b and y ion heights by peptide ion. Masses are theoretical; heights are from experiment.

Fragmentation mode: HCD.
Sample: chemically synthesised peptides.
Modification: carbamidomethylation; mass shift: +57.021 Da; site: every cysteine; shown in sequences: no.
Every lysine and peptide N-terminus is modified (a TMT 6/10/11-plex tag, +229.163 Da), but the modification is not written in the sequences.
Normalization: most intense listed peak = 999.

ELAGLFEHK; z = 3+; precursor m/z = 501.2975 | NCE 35
> 257.171 (999) (y_2++)
> 321.692 (120) (y_3++)
> 359.213 (120) (b_1)
> 376.276 (839) (y_1)
> 395.226 (170) (y_4++)
> 451.768 (20) (y_5++)
> 472.297 (120) (b_2)
> 480.279 (20) (y_6++)
> 513.335 (699) (y_2)
> 515.798 (10) (y_7++)
> 543.334 (130) (b_3)
> 563.808 (40) (b_8++)
> 572.340 (20) (y_8++)
> 600.355 (679) (b_4)
> 642.377 (220) (y_3)
> 713.440 (549) (b_5)
> 789.446 (70) (y_4)
> 860.508 (140) (b_6)
> 989.551 (110) (b_7)

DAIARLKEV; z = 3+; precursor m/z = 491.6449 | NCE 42
> 118.086 (50) (y_1)
> 247.129 (10) (y_2)
> 345.197 (629) (b_1)
> 378.732 (270) (b_5++)
> 416.234 (999) (b_2)
> 435.274 (30) (b_6++)
> 437.290 (40) (y_5++)
> 472.808 (70) (y_6++)
> 529.318 (809) (b_3)
> 564.869 (589) (y_8++)
> 600.355 (420) (b_4)
> 604.387 (300) (y_3)
> 717.471 (220) (y_4)
> 756.457 (10) (b_5)
> 869.541 (70) (b_6)
> 944.609 (10) (y_6)

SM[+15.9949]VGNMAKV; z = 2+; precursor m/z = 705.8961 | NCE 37
> 317.202 (904) (b_1)
> 464.238 (400) (b_2)
> 475.344 (725) (y_2)
> 546.381 (673) (y_3)
> 563.306 (200) (b_3)
> 620.328 (95) (b_4)
> 647.357 (358) (b_8++)
> 677.422 (452) (y_4)
> 734.370 (189) (b_5)
> 791.465 (284) (y_5)
> 848.486 (999) (y_6)
> 865.411 (137) (b_6)
> 936.448 (95) (b_7)
> 947.555 (442) (y_7)
> 1094.590 (63) (y_8)

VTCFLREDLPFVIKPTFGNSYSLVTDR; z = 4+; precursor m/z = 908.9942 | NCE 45
> 175.119 (999) (y_1)
> 290.146 (60) (y_2)
> 329.239 (310) (b_1)
> 391.194 (70) (y_3)
> 430.286 (160) (b_2)
> 490.262 (70) (y_4)
> 503.789 (80) (b_6++)
> 568.310 (80) (b_7++)
> 590.317 (400) (b_3)
> 603.346 (70) (y_5)
> 625.824 (779) (b_8++)
> 682.366 (170) (b_9++)
> 690.378 (130) (y_6)
> 726.423 (60) (b_14+++)
> 730.892 (190) (b_10++)
> 737.385 (300) (b_4)
> 804.426 (240) (b_11++)
> 850.469 (210) (b_5)
> 853.441 (130) (y_7)
> 853.961 (100) (b_12++)
> 907.486 (50) (y_14++)
> 910.503 (50) (b_13++)
> 940.473 (80) (y_8)
> 1054.516 (40) (y_9)
> 1111.538 (150) (y_10)
> 1135.613 (30) (b_7)
> 1250.640 (200) (b_8)
> 1258.606 (90) (y_11)
> 1359.654 (50) (y_12)
> 1363.724 (40) (b_9)
> 1456.707 (300) (y_13)

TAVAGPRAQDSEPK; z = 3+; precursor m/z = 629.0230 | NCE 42
> 237.168 (60) (y_2++)
> 331.218 (230) (b_1)
> 376.276 (190) (y_1)
> 402.255 (360) (b_2)
> 441.772 (90) (b_7++)
> 473.328 (999) (y_2)
> 501.323 (340) (b_3)
> 541.319 (30) (b_9++)
> 572.361 (260) (b_4)
> 598.833 (300) (b_10++)
> 602.371 (30) (y_3)
> 642.349 (20) (b_11++)
> 657.354 (30) (y_10++)
> 689.403 (200) (y_4)
> 692.873 (120) (y_11++)
> 706.870 (70) (b_12++)
> 726.435 (10) (b_6)
> 742.407 (20) (y_12++)
> 755.397 (20) (b_13++)
> 777.925 (50) (y_13++)
> 804.430 (50) (y_5)
> 932.489 (20) (y_6)
> 1003.526 (30) (y_7)
> 1196.658 (30) (b_10)
> 1384.738 (20) (y_11)
> 1412.733 (10) (b_12)

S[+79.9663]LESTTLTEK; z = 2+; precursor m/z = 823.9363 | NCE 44
> 376.276 (999) (y_1)
> 397.169 (260) (b_1)
> 505.318 (340) (y_2)
> 606.366 (440) (y_3)
> 719.450 (180) (y_4)
> 820.498 (100) (y_5)

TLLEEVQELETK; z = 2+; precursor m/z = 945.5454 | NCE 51
> 331.218 (999) (b_1)
> 376.276 (170) (y_1)
> 444.302 (649) (b_2)
> 477.323 (100) (y_2)
> 557.386 (340) (b_3)
> 606.366 (40) (y_3)
> 686.429 (360) (b_4)
> 719.450 (10) (y_4)
> 815.471 (230) (b_5)
> 914.540 (40) (b_6)
> 1042.598 (10) (b_7)

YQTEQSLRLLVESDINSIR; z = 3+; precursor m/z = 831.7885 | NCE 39
> 175.119 (451) (y_1)
> 288.203 (64) (y_2)
> 375.235 (64) (y_3)
> 393.234 (161) (b_1)
> 489.278 (64) (y_4)
> 521.292 (129) (b_2)
> 602.362 (709) (y_5)
> 618.333 (193) (b_8++)
> 622.340 (64) (b_3)
> 717.389 (64) (y_6)
> 731.417 (161) (b_10++)
> 751.382 (226) (b_4)
> 780.951 (193) (b_11++)
> 804.421 (226) (y_7)
> 845.472 (161) (b_12++)
> 871.992 (193) (y_15++)
> 879.441 (129) (b_5)
> 933.464 (226) (y_8)
> 936.513 (64) (y_16++)
> 946.502 (999) (b_14++)
> 966.473 (161) (b_6)
> 987.037 (129) (y_17++)
> 1003.044 (129) (b_15++)
> 1032.532 (193) (y_9)
> 1051.066 (129) (y_18++)
> 1060.065 (129) (b_16++)
> 1079.557 (32) (b_7)
> 1103.581 (97) (b_17++)
> 1145.616 (129) (y_10)
> 1160.123 (97) (b_18++)
> 1258.700 (129) (y_11)

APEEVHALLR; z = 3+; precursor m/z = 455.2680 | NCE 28
> 175.119 (120) (y_1)
> 288.203 (50) (y_2)
> 301.207 (150) (b_1)
> 305.195 (999) (y_5++)
> 354.729 (400) (y_6++)
> 398.260 (10) (b_2)
> 401.287 (240) (y_3)
> 419.251 (60) (y_7++)
> 446.740 (470) (b_6++)
> 472.324 (889) (y_4)
> 482.258 (200) (b_7++)
> 527.303 (220) (b_3)
> 532.298 (120) (y_9++)
> 538.801 (70) (b_8++)
> 595.343 (30) (b_9++)
> 609.383 (390) (y_5)
> 656.345 (619) (b_4)
> 708.452 (40) (y_6)
> 755.414 (380) (b_5)
> 837.494 (10) (y_7)

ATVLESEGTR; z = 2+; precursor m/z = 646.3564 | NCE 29
> 175.119 (360) (y_1)
> 276.167 (30) (y_2)
> 301.207 (450) (b_1)
> 333.188 (999) (y_3)
> 402.255 (240) (b_2)
> 462.231 (30) (y_4)
> 501.323 (340) (b_3)
> 549.263 (859) (y_5)
> 614.407 (320) (b_4)
> 678.305 (120) (y_6)
> 743.450 (949) (b_5)
> 791.389 (310) (y_7)
> 830.482 (230) (b_6)
> 890.458 (220) (y_8)
> 959.525 (829) (b_7)
> 991.505 (649) (y_9)
> 1016.546 (200) (b_8)
> 1117.594 (290) (b_9)

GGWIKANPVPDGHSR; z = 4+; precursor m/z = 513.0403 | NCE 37
> 175.119 (40) (y_1)
> 262.151 (10) (y_2)
> 334.659 (50) (y_6++)
> 456.231 (250) (y_4)
> 500.821 (450) (b_5++)
> 530.292 (160) (b_3)
> 536.339 (320) (b_6++)
> 571.258 (40) (y_5)
> 593.361 (999) (b_7++)
> 641.887 (20) (b_8++)
> 643.377 (10) (b_4)
> 668.311 (559) (y_6)
> 691.421 (20) (b_9++)

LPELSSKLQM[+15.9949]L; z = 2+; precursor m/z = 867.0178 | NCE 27
> 279.137 (30) (y_2)
> 343.254 (999) (b_1)
> 407.196 (30) (y_3)
> 440.307 (20) (b_2)
> 520.280 (10) (y_4)
> 569.350 (80) (b_3)
> 607.381 (50) (b_7++)
> 663.924 (120) (b_8++)
> 682.434 (60) (b_4)
> 695.894 (310) (y_10++)
> 727.953 (230) (b_9++)
> 769.466 (80) (b_5)
> 801.470 (240) (b_10++)
> 856.498 (10) (b_6)
> 877.538 (20) (y_5)
> 964.570 (30) (y_6)
> 1051.602 (50) (y_7)
> 1164.686 (40) (y_8)
> 1213.756 (10) (b_7)
> 1390.781 (340) (y_10)

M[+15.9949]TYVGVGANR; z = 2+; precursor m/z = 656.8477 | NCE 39
> 175.119 (769) (y_1)
> 289.162 (60) (y_2)
> 360.199 (50) (y_3)
> 377.206 (170) (b_1)
> 417.220 (170) (y_4)
> 418.225 (20) (y_8++)
> 478.253 (70) (b_2)
> 516.289 (50) (y_5)
> 573.310 (370) (y_6)
> 672.379 (280) (y_7)
> 740.385 (80) (b_4)
> 797.406 (180) (b_5)
> 835.442 (999) (y_8)
> 896.475 (50) (b_6)
> 936.490 (529) (y_9)
> 953.496 (40) (b_7)
> 1024.533 (30) (b_8)